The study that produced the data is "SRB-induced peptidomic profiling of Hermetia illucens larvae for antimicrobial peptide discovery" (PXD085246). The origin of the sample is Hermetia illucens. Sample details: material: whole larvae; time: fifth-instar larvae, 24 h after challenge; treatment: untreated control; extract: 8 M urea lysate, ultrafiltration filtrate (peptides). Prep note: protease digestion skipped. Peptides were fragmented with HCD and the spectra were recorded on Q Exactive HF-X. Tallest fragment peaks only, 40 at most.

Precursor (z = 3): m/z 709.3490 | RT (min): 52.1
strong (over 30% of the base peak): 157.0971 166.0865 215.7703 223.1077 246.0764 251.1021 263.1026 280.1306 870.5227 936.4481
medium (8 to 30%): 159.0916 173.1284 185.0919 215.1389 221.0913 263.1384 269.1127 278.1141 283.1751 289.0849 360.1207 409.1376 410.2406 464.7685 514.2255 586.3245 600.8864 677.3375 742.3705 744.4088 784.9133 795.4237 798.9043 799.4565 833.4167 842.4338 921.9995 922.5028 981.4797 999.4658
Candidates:
1) SPSNQVSHVKFASGGLSYNF (90%)
Modified residues: none
Formula: C95H140N26O30
Precursor mass error: +1.1 ppm
Cleavages seen: 8 of 19
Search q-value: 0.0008
Protein's organism: Hermetia illucens
Assignments:
157.10 a(2)
166.09 y(1)
185.09 b(2)
263.10 y(2)-NH3
280.13 y(2)
514.23 b(5)
742.37 b(15)^2
798.90 b(16)^2
833.42 b(17)-H2O^2
842.43 b(17)^2
936.45 b(9)